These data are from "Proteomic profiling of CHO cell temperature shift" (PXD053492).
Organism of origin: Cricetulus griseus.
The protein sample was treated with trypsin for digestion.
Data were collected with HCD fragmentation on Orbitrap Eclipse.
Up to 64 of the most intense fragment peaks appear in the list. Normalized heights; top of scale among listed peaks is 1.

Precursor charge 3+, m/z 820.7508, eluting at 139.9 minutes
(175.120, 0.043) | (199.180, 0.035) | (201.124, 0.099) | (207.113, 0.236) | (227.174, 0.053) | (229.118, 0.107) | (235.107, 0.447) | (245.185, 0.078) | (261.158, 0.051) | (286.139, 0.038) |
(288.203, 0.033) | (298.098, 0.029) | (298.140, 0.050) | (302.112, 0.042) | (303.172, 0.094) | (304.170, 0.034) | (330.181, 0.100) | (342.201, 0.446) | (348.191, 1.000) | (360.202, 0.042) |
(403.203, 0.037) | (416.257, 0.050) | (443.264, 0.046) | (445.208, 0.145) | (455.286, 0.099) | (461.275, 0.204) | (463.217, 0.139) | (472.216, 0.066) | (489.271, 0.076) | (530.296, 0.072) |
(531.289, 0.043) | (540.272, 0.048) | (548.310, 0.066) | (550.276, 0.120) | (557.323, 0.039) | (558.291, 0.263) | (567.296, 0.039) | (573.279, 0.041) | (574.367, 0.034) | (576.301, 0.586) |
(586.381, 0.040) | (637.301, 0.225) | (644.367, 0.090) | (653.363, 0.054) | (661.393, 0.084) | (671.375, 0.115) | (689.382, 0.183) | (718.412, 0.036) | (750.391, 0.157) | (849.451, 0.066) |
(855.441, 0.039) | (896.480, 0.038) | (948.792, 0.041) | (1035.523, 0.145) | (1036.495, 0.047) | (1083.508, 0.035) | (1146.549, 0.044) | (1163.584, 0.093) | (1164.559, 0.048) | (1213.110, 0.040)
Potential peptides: {"AVWDVLGNLSEIQGEVLSFGGNR": 0.90}
PTMs: none
Formula: C109H170N30O35
Calculated monoisotopic mass: 2459.2445 Da
Matched intensity: 16%
Backbone bonds with an ion: 10 of 22
Source protein: BAG family molecular chaperone regulator 5 (Bag5, A0A9J7G020)
Residues: 381-403
Organism: Cricetulus griseus
Order not shown by the fragments: A1-D4, V5-N8, L9-I12, G14-E15, G20-N22
Interpreted peaks: 175.120 is y1 | 403.203 is y4 | 472.216 is b4 | 550.276 is y5 | 573.279 is y11-H2O++ | 637.301 is y6 | 750.391 is y7 | 849.451 is y8 | 855.441 is b8 | 1035.523 is y10 | 1146.549 is y11-NH3 | 1163.584 is y11